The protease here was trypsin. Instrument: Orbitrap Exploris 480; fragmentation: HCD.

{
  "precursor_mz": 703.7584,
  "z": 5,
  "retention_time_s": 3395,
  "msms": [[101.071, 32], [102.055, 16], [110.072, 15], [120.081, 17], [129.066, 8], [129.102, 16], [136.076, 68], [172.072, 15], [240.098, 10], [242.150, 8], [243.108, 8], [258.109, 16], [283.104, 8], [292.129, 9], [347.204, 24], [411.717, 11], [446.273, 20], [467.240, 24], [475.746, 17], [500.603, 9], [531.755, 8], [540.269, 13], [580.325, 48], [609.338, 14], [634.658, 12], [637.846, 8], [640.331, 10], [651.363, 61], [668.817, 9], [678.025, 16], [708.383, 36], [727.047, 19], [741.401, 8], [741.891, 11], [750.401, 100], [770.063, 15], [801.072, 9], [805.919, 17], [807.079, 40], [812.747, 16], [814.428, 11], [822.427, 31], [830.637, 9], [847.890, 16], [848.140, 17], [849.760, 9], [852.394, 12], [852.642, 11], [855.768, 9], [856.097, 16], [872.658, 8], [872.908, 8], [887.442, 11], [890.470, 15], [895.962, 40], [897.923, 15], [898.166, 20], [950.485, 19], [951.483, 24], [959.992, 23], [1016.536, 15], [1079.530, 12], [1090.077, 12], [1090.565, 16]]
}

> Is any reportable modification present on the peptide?
No modification to report.

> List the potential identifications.
RFYLAGNQEQEFLQYQPQKQQGGTQSQKGK
Confidence: very strong
Other possibilities: none in contention

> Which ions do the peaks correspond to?
- y9, 890.47
- y12 2+, 637.85
- y14 2+, 750.40
- y14 3+, 500.60
- y15 2+, 814.43
- y16 2+, 895.96
- y17 2+, 959.99
- y17 3+, 640.33
- y18 2+, 1016.54
- y18 3+, 678.03
- y19 2+, 1090.08
- y19 3+, 727.05
- y20 3+, 770.06
- y21 3+, 812.75
- y22 3+, 855.77
- b3, 467.24
- b4, 580.33
- b5, 651.36
- b6, 708.38
- b7, 822.43
- b7 2+, 411.72
- b8, 950.49
- b8 2+, 475.75
- b9, 1079.53
- b9 2+, 540.27
- b11 2+, 668.82
- y1-H2O, 129.10
- y14-H2O 2+, 741.40
- y14-NH3 2+, 741.89
- y15-NH3 2+, 805.92
- y16-NH3 2+, 887.44
- y17-NH3 2+, 951.48
- b9-NH3 2+, 531.76
- internal-AG, 129.07
- internal-GN, 172.07
- internal-QE-H2O, 240.10
- internal-LQ, 242.15
- internal-NQ, 243.11
- internal-QE, 258.11
- internal-QY, 292.13
- imm(Q), 101.07
- imm(E), 102.06
- imm(F), 120.08
- imm(Y), 136.08
- y22 3+ iso1, 856.10

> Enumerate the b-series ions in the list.
b3, b4, b5, b6, b7, b8, b9 and b11.

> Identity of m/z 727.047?
Ion: y19 3+. m/z: 727.047. Corresponds to the last 19 residues (FLQYQPQKQQGGTQSQKGK), charge 3+.

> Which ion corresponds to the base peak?
m/z 750.401 is assigned as y14 2+, that is, the last 14 residues (PQKQQGGTQSQKGK), charge 2+.